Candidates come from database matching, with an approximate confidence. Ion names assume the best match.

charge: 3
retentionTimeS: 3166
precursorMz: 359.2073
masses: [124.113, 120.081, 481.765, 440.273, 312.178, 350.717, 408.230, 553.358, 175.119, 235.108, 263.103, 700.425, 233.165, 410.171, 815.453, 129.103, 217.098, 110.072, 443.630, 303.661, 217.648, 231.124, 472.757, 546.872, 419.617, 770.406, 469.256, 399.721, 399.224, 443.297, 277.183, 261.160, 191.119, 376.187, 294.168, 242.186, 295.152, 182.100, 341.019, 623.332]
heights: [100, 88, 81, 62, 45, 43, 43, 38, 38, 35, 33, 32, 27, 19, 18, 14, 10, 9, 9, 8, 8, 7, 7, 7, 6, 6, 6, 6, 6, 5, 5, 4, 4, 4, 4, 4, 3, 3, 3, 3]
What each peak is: 110.07 [immonium H]; 120.08 [immonium F]; 175.12 [y1]; 233.17 [a2]; 235.11 [int. FD-CO]; 242.19 [int. LK]; 261.16 [b2]; 263.10 [int. FD]; 277.18 [y4++]; 294.17 [y2-H2O]; 295.15 [y2-NH3]; 312.18 [y2]; 350.72 [y5++]; 376.19 [b3]; 399.22 [y6-H2O++]; 399.72 [y6-NH3++]; 408.23 [y6++]; 410.17 [int. FDF]; 440.27 [y3]; 472.76 [y7-H2O++]; 481.77 [y7++]; 553.36 [y4]; 700.43 [y5]; 815.45 [y6]
Call: LFDFLKHR
Conf.: 99%
Modifications: none | Monoisotopic mass: 1074.5974 Da | Mass error: +2.4 ppm | Cleavages seen: 7 of 7 | Observed mass: 1074.600 Da | Order taken from the database: none

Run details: The sample analysed here came from Homo sapiens. The fragments were produced by HCD.